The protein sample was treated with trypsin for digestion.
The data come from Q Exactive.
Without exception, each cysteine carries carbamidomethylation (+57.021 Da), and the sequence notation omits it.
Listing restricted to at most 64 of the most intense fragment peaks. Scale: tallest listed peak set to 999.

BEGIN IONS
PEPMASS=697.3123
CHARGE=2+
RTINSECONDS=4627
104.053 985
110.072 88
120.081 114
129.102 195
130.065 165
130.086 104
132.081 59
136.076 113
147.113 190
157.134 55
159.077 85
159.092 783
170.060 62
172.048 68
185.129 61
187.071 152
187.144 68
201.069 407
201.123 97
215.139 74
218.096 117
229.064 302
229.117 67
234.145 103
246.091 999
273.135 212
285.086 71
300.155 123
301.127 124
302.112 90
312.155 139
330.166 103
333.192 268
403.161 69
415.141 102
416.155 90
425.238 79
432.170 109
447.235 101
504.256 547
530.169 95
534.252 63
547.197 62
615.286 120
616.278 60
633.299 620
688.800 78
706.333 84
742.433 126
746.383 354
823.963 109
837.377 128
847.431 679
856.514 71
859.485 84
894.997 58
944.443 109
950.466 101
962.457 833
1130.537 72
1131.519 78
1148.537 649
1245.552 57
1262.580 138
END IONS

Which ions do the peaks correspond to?
b2 246.091 | imm M 104.053 | y8 962.457 | imm W 159.092 | y7 847.431 | y9 1148.537 | y5 633.299 | y4 504.256 | y6 746.383 | b2-NH3 229.064 | y2 333.192 | NW-CO internal 273.135 | y1-H2O 129.102 | y1 147.113 | EG internal 187.071 | DTI-H2O internal 312.155 | y10 1262.580 | NW internal 301.127 | IEG internal 300.155 | y5-H2O 615.286 | a2 218.096 | y8-H2O 944.443 | b3 432.170 | y1-NH3 130.086 | DTI internal 330.166 | b3-NH3 415.141 | y3 447.235 | b4-NH3 530.169 | NWD internal 416.155 | WD internal 302.112 | EG-CO internal 159.077 | y9-NH3 1131.519 | precursor-NH3++ 688.800 | TI internal 215.139 | WDT internal 403.161 | TI-CO internal 187.144 | b4 547.197 | y5-NH3 616.278 | y10-NH3 1245.552

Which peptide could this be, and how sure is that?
{"MNWDTIEGNWK": "near certain, 99%"}

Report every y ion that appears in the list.
y1, y2, y3, y4, y5, y6, y7, y8, y9 and y10.

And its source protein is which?
CsbD family protein (EHO51_16570, A0A3G8M8H1, Methylocystis rosea), residues 1 to 11.

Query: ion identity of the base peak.
Identity of m/z 246.091: b2 - the first 2 residues (MN), charge 1+.

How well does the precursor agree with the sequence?
Compared with the calculated m/z (697.3139), the error amounts to -2.3 ppm.